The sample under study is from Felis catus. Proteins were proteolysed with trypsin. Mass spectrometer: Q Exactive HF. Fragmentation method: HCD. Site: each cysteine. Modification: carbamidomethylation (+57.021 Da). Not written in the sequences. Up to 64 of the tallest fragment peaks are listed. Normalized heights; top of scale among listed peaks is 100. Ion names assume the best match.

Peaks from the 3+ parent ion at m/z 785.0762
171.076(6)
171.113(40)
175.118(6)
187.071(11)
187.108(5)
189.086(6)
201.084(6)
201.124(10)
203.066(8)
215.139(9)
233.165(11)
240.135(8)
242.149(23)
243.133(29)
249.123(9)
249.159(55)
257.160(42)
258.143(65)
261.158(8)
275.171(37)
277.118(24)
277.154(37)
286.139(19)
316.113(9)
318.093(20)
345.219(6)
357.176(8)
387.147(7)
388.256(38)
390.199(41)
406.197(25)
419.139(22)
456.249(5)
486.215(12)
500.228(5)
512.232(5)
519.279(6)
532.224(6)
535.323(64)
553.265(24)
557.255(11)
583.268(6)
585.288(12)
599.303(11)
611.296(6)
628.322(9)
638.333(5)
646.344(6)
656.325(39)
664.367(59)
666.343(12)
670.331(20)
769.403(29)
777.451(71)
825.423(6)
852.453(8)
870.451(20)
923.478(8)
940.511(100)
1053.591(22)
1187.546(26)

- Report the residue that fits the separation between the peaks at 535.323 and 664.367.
  Gap: 129.044 | Match: glutamate (E) | Residue mass: 129.043

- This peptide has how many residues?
  The peptide has 21 residues.

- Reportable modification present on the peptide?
  No, none.

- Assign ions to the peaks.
  275.171 y_2
388.256 y_3
535.323 y_4
664.367 y_5
777.451 y_6
940.511 y_7
1053.591 y_8
171.113 b_2
456.249 b_5
585.288 b_6
656.325 b_7
769.403 b_8
870.451 b_9
1187.546 b_12
257.160 y_2-H2O
258.143 y_2-NH3
923.478 y_7-NH3
852.453 b_9-H2O
171.076 TS-H2O internal
187.071 GE internal
189.086 TS internal
203.066 SD internal
215.139 LT internal
233.165 FL-CO internal
242.149 LQ internal
243.133 LE internal
249.123 EF-CO internal
249.159 LY-CO internal
261.158 FL internal
277.118 EF internal
277.154 LY internal
286.139 VGE internal
316.113 GEE internal
318.093 SDD internal
406.197 YLE internal
419.139 TSDD internal
519.279 LYLE internal
553.265 YLEF internal

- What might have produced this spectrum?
  #1 AVVGEEALTSDDLLYLEFLQK [99%]